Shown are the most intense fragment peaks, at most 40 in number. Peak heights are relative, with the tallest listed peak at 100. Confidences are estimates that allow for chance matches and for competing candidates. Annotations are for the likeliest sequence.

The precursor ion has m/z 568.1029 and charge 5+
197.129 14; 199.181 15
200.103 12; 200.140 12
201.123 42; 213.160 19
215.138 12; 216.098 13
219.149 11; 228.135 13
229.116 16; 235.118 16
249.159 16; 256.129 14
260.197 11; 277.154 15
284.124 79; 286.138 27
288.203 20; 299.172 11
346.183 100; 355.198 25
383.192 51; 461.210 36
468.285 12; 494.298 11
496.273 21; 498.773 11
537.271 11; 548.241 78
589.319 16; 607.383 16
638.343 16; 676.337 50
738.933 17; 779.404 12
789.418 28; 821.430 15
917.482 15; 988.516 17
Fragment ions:
y3	346.183
internal-PGE	284.124
y5	548.241
internal-PGEV	383.192
y6	676.337
y4	461.210
y7	789.418
internal-GEV	286.138
internal-PGEVL	496.273
y9	988.516
y16(3+)	589.319
y17(3+)	638.343
y8	917.482
internal-TPG	256.129
internal-LAN	299.172
b6-18	537.271
Candidate sequences:
- ATPGEVLANAFGLRHSQVAQIKSN[+0.9840]GNR (prob. 90%)
Molecular formula: C121H198N40O39
Matched intensity: 60%
Backbone bonds with an ion: 9 of 26
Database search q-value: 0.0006
Residues whose order the peaks leave open: A1-A10, G12-V18, G25-R27

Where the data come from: The protein sample was treated with trypsin for digestion. Fragmentation technique: HCD.